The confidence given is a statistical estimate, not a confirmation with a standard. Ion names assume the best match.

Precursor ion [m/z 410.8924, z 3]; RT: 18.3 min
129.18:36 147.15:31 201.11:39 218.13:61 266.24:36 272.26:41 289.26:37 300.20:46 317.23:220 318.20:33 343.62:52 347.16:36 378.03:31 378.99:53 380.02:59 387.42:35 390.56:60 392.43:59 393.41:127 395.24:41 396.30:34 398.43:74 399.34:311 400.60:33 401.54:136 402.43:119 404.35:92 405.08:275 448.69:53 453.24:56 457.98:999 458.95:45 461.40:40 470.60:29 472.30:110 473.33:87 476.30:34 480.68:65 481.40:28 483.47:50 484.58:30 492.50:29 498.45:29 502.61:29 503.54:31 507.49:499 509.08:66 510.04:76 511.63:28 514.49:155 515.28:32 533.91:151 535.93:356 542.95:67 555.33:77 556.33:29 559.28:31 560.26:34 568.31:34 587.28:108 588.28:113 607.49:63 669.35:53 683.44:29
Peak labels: 147.15: y(1); 457.98: y(9)++; 507.49: y(10)++; 535.93: y(11)++; 218.13: b(2); 317.23: b(3); 560.26: b(6); 533.91: b(11)-H2O++; 405.08: precursor-H2O+++
Leading candidate: C(cam)GVVGSGRPITK (prob. 99%)
Modifications: carbamidomethylation on C1
Molecular formula: C51H91N17O16S
Mass error: +0.3 ppm
Intensity explained: 44%
Cleavages seen: 5 of 11
Precursor neutral mass: 1229.655 Da

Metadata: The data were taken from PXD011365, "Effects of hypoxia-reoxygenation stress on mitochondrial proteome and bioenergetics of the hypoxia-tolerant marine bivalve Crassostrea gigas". Species of origin: Magallana gigas. Gill mitochondria isolated; total proteins separated by 1D PAGE and in-gel trypsin digested (LTQ Orbitrap Classic), or phosphoproteins enriched with Pro-Q Diamond, short 1D PAGE cleanup, in-gel digestion, StageTips; C18 nanoLC, data-dependent CID MS/MS on LTQ Orbitrap Velos. The sample: material: gill mitochondria; extract: phosphoprotein-enriched mitochondrial proteins. The protein sample was treated with trypsin for digestion. MS2 fragmentation method: CID. Fragment masses are of low resolution, good to about 0.5 m/z.